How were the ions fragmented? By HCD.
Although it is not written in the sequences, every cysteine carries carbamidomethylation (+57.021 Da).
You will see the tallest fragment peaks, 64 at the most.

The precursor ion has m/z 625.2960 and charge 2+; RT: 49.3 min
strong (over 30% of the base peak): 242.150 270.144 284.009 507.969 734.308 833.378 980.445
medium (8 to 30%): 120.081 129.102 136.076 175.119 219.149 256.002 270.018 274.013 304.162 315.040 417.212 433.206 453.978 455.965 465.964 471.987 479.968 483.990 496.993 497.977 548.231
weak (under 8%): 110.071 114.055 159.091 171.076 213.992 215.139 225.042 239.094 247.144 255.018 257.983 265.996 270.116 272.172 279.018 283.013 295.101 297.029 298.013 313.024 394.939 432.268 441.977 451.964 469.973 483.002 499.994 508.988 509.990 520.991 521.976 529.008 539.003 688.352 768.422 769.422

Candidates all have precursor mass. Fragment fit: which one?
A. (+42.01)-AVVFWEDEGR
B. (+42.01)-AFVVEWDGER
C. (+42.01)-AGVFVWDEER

Answer: C
Count the b and y ions that match: 2 for A, 3 for B and 11 for C.

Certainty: 99%
Matched peaks:
* 114.055 = b1+
* 120.081 = imm. F
* 159.091 = imm. W
* 171.076 = b2+
* 175.119 = y1+
* 219.149 = int. VF-CO
* 242.150 = a3+
* 247.144 = int. VF
* 270.144 = b3+
* 304.162 = y2+
* 417.212 = b4+
* 433.206 = y3+
* 548.231 = y4+
* 734.308 = y5+
* 833.378 = y6+
* 980.445 = y7+